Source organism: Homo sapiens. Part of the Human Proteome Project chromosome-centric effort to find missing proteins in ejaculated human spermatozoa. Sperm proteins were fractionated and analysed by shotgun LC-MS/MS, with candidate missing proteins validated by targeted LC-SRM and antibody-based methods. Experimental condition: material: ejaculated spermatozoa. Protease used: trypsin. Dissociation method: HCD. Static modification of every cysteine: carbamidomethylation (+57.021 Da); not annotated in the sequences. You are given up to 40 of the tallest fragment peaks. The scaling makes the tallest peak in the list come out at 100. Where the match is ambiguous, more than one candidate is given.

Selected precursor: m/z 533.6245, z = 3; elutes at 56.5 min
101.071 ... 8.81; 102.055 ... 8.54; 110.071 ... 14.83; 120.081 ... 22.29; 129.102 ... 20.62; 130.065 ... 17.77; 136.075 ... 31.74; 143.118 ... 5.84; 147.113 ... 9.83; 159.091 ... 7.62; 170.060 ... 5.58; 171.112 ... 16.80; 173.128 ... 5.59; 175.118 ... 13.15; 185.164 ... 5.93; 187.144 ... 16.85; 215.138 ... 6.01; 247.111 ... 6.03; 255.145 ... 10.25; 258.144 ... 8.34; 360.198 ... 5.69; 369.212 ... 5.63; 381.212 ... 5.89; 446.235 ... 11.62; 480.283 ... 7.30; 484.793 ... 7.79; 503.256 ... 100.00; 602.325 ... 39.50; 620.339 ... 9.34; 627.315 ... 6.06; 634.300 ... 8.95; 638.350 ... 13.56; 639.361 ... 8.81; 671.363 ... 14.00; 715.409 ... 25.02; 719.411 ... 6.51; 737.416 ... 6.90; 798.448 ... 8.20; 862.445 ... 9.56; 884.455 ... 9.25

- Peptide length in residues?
  The peptide has 16 residues.

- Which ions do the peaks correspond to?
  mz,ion
175.118,y1
446.235,y4
503.256,y5
602.325,y6
715.409,y7
862.445,y8
671.363,y13^2
171.112,b2
258.144,b3
638.350,b7
737.416,b8
884.455,b9
255.145,y2-NH3
798.448,y8-CH4SO
639.361,y13-CH4SO^2
620.339,b7-H2O
719.411,b8-H2O
143.118,a2
247.111,int VM[Oxidation]
381.212,int PPSV
480.283,int PPSVV
627.315,int PPSVVM[Oxidation]

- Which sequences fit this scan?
  IGSPPSVVM[Oxidation]LVGSSPR
How sure: confident

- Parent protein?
  IQ domain-containing protein N (IQCN, Q9H0B3), residues 1052 to 1067.